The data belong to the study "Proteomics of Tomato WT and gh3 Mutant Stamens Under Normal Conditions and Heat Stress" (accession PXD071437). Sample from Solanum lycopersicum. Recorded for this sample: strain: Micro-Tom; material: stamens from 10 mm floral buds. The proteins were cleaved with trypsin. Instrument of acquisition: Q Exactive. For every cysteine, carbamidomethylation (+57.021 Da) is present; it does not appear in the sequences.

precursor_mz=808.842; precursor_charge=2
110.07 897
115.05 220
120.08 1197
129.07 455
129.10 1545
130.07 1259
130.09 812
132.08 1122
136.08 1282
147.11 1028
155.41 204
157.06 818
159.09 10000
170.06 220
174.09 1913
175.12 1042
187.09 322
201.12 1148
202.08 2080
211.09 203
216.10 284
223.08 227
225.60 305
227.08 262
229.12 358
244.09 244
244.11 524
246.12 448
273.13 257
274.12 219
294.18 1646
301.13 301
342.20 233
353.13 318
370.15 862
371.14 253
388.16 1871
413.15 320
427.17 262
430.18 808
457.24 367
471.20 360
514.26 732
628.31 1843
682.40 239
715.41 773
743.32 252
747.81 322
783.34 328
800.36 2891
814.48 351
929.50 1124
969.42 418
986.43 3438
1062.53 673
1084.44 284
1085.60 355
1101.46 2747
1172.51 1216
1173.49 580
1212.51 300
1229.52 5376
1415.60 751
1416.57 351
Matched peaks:
147.11  y1 +K
294.18  y2 +F
457.24  y3 +Y
514.26  y4 +G
628.31  y5 +N
800.36  y7 +GD
986.43  y8 +W
1101.46  y9 +D
1172.51  y10 +A
1229.52  y11 +G
1415.60  y12 +W
202.08  b2 +NS
388.16  b3 +W
129.10  y1-H2O
130.09  y1-NH3
969.42  y8-NH3
1084.44  y9-NH3
370.15  b3-H2O
427.17  b4-H2O
174.09  a2
129.07  internal GA
244.11  internal WG
246.12  internal SW-CO
274.12  internal SW
120.08  imm(F)
136.08  imm(Y)
159.09  imm(W)
Likeliest peptide: NSWGADWGDNGYFK (almost certain, 99%)
Matched intensity: 72%; Bonds covered: 11 of 13; Organism: Solanum lycopersicum